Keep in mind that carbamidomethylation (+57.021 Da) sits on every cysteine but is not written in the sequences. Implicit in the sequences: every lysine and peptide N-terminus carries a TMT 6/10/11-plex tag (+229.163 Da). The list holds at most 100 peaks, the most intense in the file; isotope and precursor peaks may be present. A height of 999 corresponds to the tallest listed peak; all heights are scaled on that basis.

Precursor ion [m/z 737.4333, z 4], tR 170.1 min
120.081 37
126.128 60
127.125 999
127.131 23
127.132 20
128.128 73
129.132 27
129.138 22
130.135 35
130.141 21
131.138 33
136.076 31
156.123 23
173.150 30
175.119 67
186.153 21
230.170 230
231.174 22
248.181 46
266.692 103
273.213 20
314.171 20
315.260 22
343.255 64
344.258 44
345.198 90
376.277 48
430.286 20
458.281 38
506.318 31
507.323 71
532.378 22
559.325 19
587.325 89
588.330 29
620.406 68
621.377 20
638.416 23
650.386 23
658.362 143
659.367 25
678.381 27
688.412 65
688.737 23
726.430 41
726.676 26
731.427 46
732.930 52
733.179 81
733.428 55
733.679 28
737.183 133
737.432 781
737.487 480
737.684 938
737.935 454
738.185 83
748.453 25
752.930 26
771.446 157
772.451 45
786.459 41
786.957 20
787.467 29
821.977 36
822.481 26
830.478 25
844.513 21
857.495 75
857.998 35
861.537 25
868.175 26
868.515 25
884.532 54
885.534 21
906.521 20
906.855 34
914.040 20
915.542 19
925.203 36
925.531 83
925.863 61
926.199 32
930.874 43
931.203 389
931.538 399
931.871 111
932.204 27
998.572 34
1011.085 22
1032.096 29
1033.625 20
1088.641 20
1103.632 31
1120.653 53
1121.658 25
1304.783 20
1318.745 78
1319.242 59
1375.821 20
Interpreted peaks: tag reporter = 126.13, tag reporter = 127.13, tag reporter = 127.13, tag reporter = 127.13, tag reporter = 128.13, tag reporter = 129.13, tag reporter = 129.14, tag reporter = 130.14, tag reporter = 130.14, tag reporter = 131.14, y1 = 175.12, whole tag = 230.17, whole tag isotope = 231.17, y2^2 = 266.69, LEA internal = 314.17, b1 = 345.20, a2 = 430.29, b2 = 458.28, y2 = 532.38, a3 = 559.33, b3 = 587.33, b3 isotope = 588.33, y13^3 = 621.38, y14^3 = 650.39, b4 = 658.36, b4 isotope = 659.37, y11^2 = 688.41, y4-NH3 = 731.43, parent-H2O^4 = 732.93, parent-NH3^4 = 733.18, parent-NH3^4 isotope = 733.43, parent-NH3^4 2nd isotope = 733.68, parent^4 = 737.43, parent^4 isotope = 737.68, parent^4 2nd isotope = 737.94, parent^4 3rd isotope = 738.19, y4 = 748.45, y12^2 = 752.93, b5 = 771.45, b5 isotope = 772.45, b10^2 = 786.46, b10^2 isotope = 786.96, b11^2 = 821.98, b11^2 isotope = 822.48, y19^3 = 830.48, y5-NH3 = 844.51, b12^2 = 857.50, b12^2 isotope = 858.00, y5 = 861.54, y20^3 = 868.18, y20^3 isotope = 868.52, b6 = 884.53, b6 isotope = 885.53, b13^2 = 914.04, y6-NH3 = 915.54, b7 = 998.57, y15^2 = 1032.10, y7 = 1033.63, y16^2 = 1088.64, y8-NH3 = 1103.63, y8 = 1120.65, y8 isotope = 1121.66, y10 = 1304.78, y11 = 1375.82
Proposed sequence: DLEALLNSKEAALSTALSEKR
Confidence: very strong
Monoisotopic mass: 2945.7006 Da | Precursor neutral mass: 2945.704 Da | Order not fixed by the main ion series: T15-A16, S18-E19

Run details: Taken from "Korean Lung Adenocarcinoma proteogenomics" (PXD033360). In terms of species, the sample is from Homo sapiens. Sample conditions: material: lung tissue; clinical group: never-smoker lung adenocarcinoma without EGFR or ALK alteration; extract: tryptic peptides, high-pH reversed-phase fraction, global proteome; fraction: 20. Proteolysis: trypsin. The spectra come from Q Exactive, and fragmentation was by HCD.